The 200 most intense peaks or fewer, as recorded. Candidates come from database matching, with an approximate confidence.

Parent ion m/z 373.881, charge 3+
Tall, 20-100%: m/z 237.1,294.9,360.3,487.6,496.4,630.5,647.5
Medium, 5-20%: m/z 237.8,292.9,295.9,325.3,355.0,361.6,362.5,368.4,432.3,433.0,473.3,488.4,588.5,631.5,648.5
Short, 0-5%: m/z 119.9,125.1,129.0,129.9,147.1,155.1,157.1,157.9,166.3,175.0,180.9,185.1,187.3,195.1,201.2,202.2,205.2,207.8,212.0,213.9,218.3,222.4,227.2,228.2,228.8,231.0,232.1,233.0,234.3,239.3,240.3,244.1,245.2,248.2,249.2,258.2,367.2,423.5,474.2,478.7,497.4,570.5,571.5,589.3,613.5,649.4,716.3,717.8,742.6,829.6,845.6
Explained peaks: 360.3 (y3 +GRK) | 473.3 (y4 +L) | 237.1 (y4^2) | 588.5 (y5 +D) | 294.9 (y5^2) | 716.3 (y6 +Q) | 432.3 (y7^2 +F) | 496.4 (y8^2 +Q) | 647.5 (b5) | 487.6 (b8^2 +LGR) | 630.5 (b5-NH3) | 368.4 (precursor-H2O^3) | 474.2 (y4 M+1) | 589.3 (y5 M+1) | 631.5 (b5-NH3 M+1) | 648.5 (b5 M+1)
Likeliest peptide: KQFQDLGRK, firm
Modified residues: none
Cleavages seen: 7 of 8
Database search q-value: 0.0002
Protein: Probable ATP-dependent RNA helicase DDX23 (DDX23, Q9BUQ8)
Location: 196-204
Species: Homo sapiens
Precursor neutral mass: 1118.621 Da
Order not shown by the fragments: G7-R8

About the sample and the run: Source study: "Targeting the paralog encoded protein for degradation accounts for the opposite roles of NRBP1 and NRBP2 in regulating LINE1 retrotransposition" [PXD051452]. The sample originates from Homo sapiens. The sample: strain: MCF-7; material: cells; extract: immunoprecipitate, in-gel trypsin digest. The protease used was trypsin. Fragment tolerance: 0.5 m/z.